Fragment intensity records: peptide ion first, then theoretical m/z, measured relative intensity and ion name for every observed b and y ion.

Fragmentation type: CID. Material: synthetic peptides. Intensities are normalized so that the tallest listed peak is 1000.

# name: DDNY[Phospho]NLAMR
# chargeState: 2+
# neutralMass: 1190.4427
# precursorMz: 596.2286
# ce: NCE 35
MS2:
175.119; 70 [y(1)+]
231.061; 20 [b(2)+]
245.644; 20 [y(4)++]
306.159; 180 [y(2)+]
345.104; 20 [b(3)+]
377.197; 330 [y(3)+]
481.202; 200 [y(7)++]
490.281; 90 [y(4)+]
538.715; 120 [y(8)++]
588.134; 1000 [b(4)+]
604.324; 150 [y(5)+]
702.177; 30 [b(5)+]
815.261; 130 [b(6)+]
847.353; 110 [y(6)+]
886.298; 80 [b(7)+]
961.396; 40 [y(7)+]
1017.338; 100 [b(8)+]

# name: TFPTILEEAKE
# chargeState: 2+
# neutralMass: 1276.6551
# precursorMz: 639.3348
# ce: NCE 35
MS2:
249.123; 160 [b(2)+]
276.155; 260 [y(2)+]
347.193; 160 [y(3)+]
359.685; 130 [y(6)++]
447.224; 50 [b(4)+]
466.750; 20 [y(8)++]
476.235; 530 [y(4)+]
515.277; 1000 [y(9)++]
560.308; 90 [b(5)+]
565.808; 690 [b(10)++]
588.811; 90 [y(10)++]
605.278; 120 [y(5)+]
673.392; 40 [b(6)+]
718.362; 190 [y(6)+]
802.435; 330 [b(7)+]
831.446; 40 [y(7)+]
931.477; 70 [b(8)+]
932.494; 40 [y(8)+]
1002.514; 140 [b(9)+]
1029.546; 480 [y(9)+]
1130.609; 130 [b(10)+]

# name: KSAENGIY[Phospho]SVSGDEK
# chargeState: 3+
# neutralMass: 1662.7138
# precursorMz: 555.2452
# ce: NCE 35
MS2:
216.134; 70 [b(2)+]
224.606; 10 [y(4)++]
276.155; 40 [y(2)+]
294.143; 20 [b(6)++]
317.656; 20 [y(6)++]
350.685; 70 [b(7)++]
361.172; 40 [y(7)++]
391.182; 50 [y(3)+]
416.214; 60 [b(4)+]
448.204; 270 [y(4)+]
472.200; 190 [b(8)++]
482.687; 220 [y(8)++]
515.716; 250 [b(9)++]
530.257; 60 [b(5)+]
535.236; 1000 [y(5)+]
539.229; 60 [y(9)++]
565.250; 100 [b(10)++]
567.739; 20 [y(10)++]
587.278; 130 [b(6)+]
608.766; 310 [b(11)++]
624.761; 20 [y(11)++]
634.304; 70 [y(6)+]
694.790; 60 [b(13)++]
700.362; 170 [b(7)+]
721.336; 130 [y(7)+]
724.801; 20 [y(13)++]
759.311; 70 [b(14)++]
768.317; 50 [y(14)++]
943.392; 40 [b(8)+]
964.366; 150 [y(8)+]
1030.424; 40 [b(9)+]

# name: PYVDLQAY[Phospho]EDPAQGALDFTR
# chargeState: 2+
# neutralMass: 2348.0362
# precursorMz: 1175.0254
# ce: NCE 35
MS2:
360.192; 20 [b(3)+]
423.235; 70 [y(3)+]
475.219; 80 [b(4)+]
538.262; 60 [y(4)+]
588.303; 40 [b(5)+]
651.346; 60 [y(5)+]
716.361; 90 [b(6)+]
722.383; 40 [y(6)+]
779.405; 250 [y(7)+]
787.398; 60 [b(7)+]
881.378; 20 [y(15)++]
907.463; 110 [y(8)+]
937.920; 10 [y(16)++]
978.500; 40 [y(9)+]
995.433; 20 [y(17)++]
1030.428; 100 [b(8)+]
1044.967; 20 [y(18)++]
1075.553; 1000 [y(10)+]
1126.499; 70 [y(19)++]
1159.471; 130 [b(9)+]
1190.580; 160 [y(11)+]
1274.498; 580 [b(10)+]
1319.623; 140 [y(12)+]
1371.550; 20 [b(11)+]
1442.588; 70 [b(12)+]
1562.652; 180 [y(13)+]
1570.646; 110 [b(13)+]
1627.668; 20 [b(14)+]
1633.689; 220 [y(14)+]
1698.705; 40 [b(15)+]
1811.789; 40 [b(16)+]
1874.832; 70 [y(16)+]
1926.816; 70 [b(17)+]
1989.859; 40 [y(17)+]

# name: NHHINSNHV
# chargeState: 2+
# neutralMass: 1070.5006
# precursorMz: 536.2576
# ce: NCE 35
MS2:
252.109; 729 [b(2)+]
255.145; 81 [y(2)+]
352.167; 27 [b(6)++]
369.188; 27 [y(3)+]
389.168; 108 [b(3)+]
410.707; 162 [y(7)++]
456.220; 81 [y(4)+]
477.718; 1000 [b(8)++]
479.236; 270 [y(8)++]
502.252; 135 [b(4)+]
570.263; 189 [y(5)+]
616.295; 54 [b(5)+]
683.347; 270 [y(6)+]
703.327; 54 [b(6)+]
817.370; 108 [b(7)+]
820.406; 919 [y(7)+]

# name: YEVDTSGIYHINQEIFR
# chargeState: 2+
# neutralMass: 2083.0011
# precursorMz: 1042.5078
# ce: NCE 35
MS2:
435.271; 80 [y(3)+]
507.209; 20 [b(4)+]
528.783; 20 [y(8)++]
564.314; 70 [y(4)+]
583.262; 40 [b(10)++]
608.256; 30 [b(5)+]
610.315; 10 [y(9)++]
692.373; 120 [y(5)+]
695.288; 80 [b(6)+]
738.883; 90 [y(12)++]
752.310; 40 [b(7)+]
789.407; 590 [y(13)++]
806.416; 520 [y(6)+]
825.376; 40 [b(14)++]
846.921; 120 [y(14)++]
865.394; 170 [b(8)+]
881.918; 10 [b(15)++]
896.455; 310 [y(15)++]
919.500; 500 [y(7)+]
955.452; 30 [b(16)++]
960.976; 40 [y(16)++]
1028.457; 40 [b(9)+]
1056.558; 550 [y(8)+]
1165.516; 170 [b(10)+]
1219.622; 1000 [y(9)+]
1278.600; 270 [b(11)+]
1332.706; 130 [y(10)+]
1389.727; 310 [y(11)+]
1392.643; 70 [b(12)+]
1476.759; 260 [y(12)+]
1520.702; 50 [b(13)+]
1577.807; 50 [y(13)+]
1649.744; 70 [b(14)+]
1692.834; 30 [y(14)+]
1762.828; 20 [b(15)+]
1791.902; 20 [y(15)+]
1909.897; 60 [b(16)+]

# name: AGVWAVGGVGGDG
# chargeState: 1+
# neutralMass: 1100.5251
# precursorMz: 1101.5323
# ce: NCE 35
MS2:
414.214; 30 [b(4)+]
461.199; 10 [y(6)+]
485.251; 110 [b(5)+]
518.221; 210 [y(7)+]
584.319; 330 [b(6)+]
617.289; 250 [y(8)+]
641.341; 170 [b(7)+]
688.326; 160 [y(9)+]
698.362; 230 [b(8)+]
797.430; 1000 [b(9)+]
854.452; 230 [b(10)+]
874.405; 190 [y(10)+]
911.473; 160 [b(11)+]
973.474; 40 [y(11)+]
1026.500; 550 [b(12)+]
1030.495; 20 [y(12)+]

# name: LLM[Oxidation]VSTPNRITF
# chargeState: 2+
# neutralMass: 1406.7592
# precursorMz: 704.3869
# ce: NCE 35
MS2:
227.175; 10 [b(2)+]
267.134; 250 [y(2)+]
374.211; 160 [b(3)+]
380.218; 30 [y(3)+]
473.279; 130 [b(4)+]
514.781; 120 [b(9)++]
517.785; 20 [y(9)++]
536.319; 40 [y(4)+]
560.311; 140 [b(5)+]
571.324; 270 [b(10)++]
591.303; 290 [y(10)++]
621.847; 1000 [b(11)++]
647.845; 270 [y(11)++]
650.362; 60 [y(5)+]
661.359; 270 [b(6)+]
747.415; 720 [y(6)+]
848.462; 270 [y(7)+]
872.455; 10 [b(8)+]
935.495; 400 [y(8)+]
1028.556; 150 [b(9)+]
1034.563; 220 [y(9)+]
1141.640; 540 [b(10)+]
1181.598; 80 [y(10)+]
1242.688; 30 [b(11)+]

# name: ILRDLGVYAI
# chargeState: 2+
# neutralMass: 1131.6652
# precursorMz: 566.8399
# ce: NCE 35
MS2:
203.139; 90 [y(2)+]
366.202; 250 [y(3)+]
383.277; 20 [b(3)+]
453.756; 30 [y(8)++]
465.271; 170 [y(4)+]
498.303; 20 [b(4)+]
501.293; 1000 [b(9)++]
510.298; 50 [y(9)++]
522.292; 40 [y(5)+]
611.388; 50 [b(5)+]
668.409; 30 [b(6)+]
750.403; 10 [y(7)+]
767.477; 680 [b(7)+]
906.504; 40 [y(8)+]
930.541; 360 [b(8)+]
1001.578; 200 [b(9)+]

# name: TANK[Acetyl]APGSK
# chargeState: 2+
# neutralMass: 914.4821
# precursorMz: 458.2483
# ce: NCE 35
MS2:
147.113; 50 [y(1)+]
173.092; 150 [b(2)+]
230.132; 20 [y(5)++]
234.145; 50 [y(2)+]
287.135; 20 [b(3)+]
291.166; 30 [y(3)+]
313.169; 40 [b(6)++]
315.184; 30 [y(6)++]
372.206; 1000 [y(7)++]
385.196; 70 [b(8)++]
388.219; 650 [y(4)+]
407.725; 110 [y(8)++]
528.278; 300 [b(5)+]
625.330; 20 [b(6)+]
629.362; 150 [y(6)+]
682.352; 20 [b(7)+]
743.405; 560 [y(7)+]
769.384; 70 [b(8)+]
814.442; 20 [y(8)+]

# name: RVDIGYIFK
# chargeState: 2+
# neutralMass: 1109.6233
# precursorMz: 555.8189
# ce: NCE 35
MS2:
256.177; 20 [b(2)+]
294.181; 440 [y(2)+]
352.690; 30 [b(6)++]
371.204; 410 [b(3)+]
407.265; 90 [y(3)+]
409.232; 20 [b(7)++]
477.768; 20 [y(8)++]
482.766; 20 [b(8)++]
484.288; 40 [b(4)+]
541.309; 130 [b(5)+]
570.329; 20 [y(4)+]
627.350; 40 [y(5)+]
704.373; 440 [b(6)+]
740.434; 350 [y(6)+]
817.457; 1000 [b(7)+]
855.461; 30 [y(7)+]
954.529; 30 [y(8)+]
964.525; 440 [b(8)+]

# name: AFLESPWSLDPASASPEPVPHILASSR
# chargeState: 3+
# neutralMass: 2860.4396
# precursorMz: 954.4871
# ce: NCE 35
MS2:
332.197; 33 [b(3)+]
440.754; 49 [y(8)++]
461.239; 49 [b(4)+]
533.304; 33 [y(5)+]
538.814; 49 [y(10)++]
548.271; 82 [b(5)+]
651.862; 131 [y(12)++]
695.378; 66 [y(13)++]
730.896; 16 [y(14)++]
774.412; 33 [y(15)++]
831.404; 49 [b(7)+]
858.457; 279 [y(17)++]
880.500; 82 [y(8)+]
915.971; 524 [y(18)++]
918.436; 66 [b(8)+]
972.513; 148 [y(19)++]
1016.029; 279 [y(20)++]
1031.520; 82 [b(9)+]
1076.621; 66 [y(10)+]
1109.069; 164 [y(21)++]
1146.547; 82 [b(10)+]
1157.595; 967 [y(22)++]
1201.111; 1000 [y(23)++]
1257.139; 49 [b(24)++]
1265.632; 426 [y(24)++]
1302.716; 98 [y(12)+]
1322.174; 164 [y(25)++]
1389.749; 33 [y(13)+]
1472.706; 16 [b(14)+]
1559.738; 33 [b(15)+]
1715.907; 49 [y(17)+]

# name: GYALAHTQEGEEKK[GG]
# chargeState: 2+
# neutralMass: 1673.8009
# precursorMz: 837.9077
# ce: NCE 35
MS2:
261.156; 260 [y(1)+]
292.129; 170 [b(3)+]
357.682; 10 [b(7)++]
389.251; 230 [y(2)+]
405.213; 90 [b(4)+]
476.250; 140 [b(5)+]
481.233; 20 [y(7)++]
486.233; 30 [b(9)++]
514.743; 20 [b(10)++]
518.293; 310 [y(3)+]
531.757; 20 [y(8)++]
579.265; 20 [b(11)++]
600.286; 230 [y(9)++]
613.309; 500 [b(6)+]
635.805; 170 [y(10)++]
647.336; 130 [y(4)+]
692.347; 270 [y(11)++]
704.357; 740 [y(5)+]
714.357; 310 [b(7)+]
727.865; 360 [y(12)++]
809.397; 260 [y(13)++]
842.416; 60 [b(8)+]
961.458; 180 [y(7)+]
971.458; 340 [b(9)+]
1028.480; 70 [b(10)+]
1062.506; 1000 [y(8)+]
1157.522; 450 [b(11)+]
1199.565; 860 [y(9)+]
1270.602; 540 [y(10)+]
1286.565; 470 [b(12)+]
1383.686; 70 [y(11)+]
1414.660; 500 [b(13)+]
1454.723; 10 [y(12)+]

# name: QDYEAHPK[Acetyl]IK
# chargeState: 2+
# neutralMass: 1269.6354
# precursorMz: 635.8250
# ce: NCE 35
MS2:
244.093; 50 [b(2)+]
260.197; 30 [y(2)+]
368.229; 50 [y(6)++]
372.651; 20 [b(6)++]
407.156; 80 [b(3)+]
430.302; 50 [y(3)+]
432.751; 30 [y(7)++]
506.230; 30 [b(8)++]
514.282; 450 [y(8)++]
527.355; 1000 [y(4)+]
536.199; 80 [b(4)+]
562.772; 90 [b(9)++]
571.796; 260 [y(9)++]
607.236; 130 [b(5)+]
664.414; 330 [y(5)+]
735.451; 290 [y(6)+]
744.295; 330 [b(6)+]
841.348; 20 [b(7)+]
864.494; 170 [y(7)+]
1011.453; 30 [b(8)+]
1027.557; 190 [y(8)+]
1124.537; 120 [b(9)+]
1142.584; 20 [y(9)+]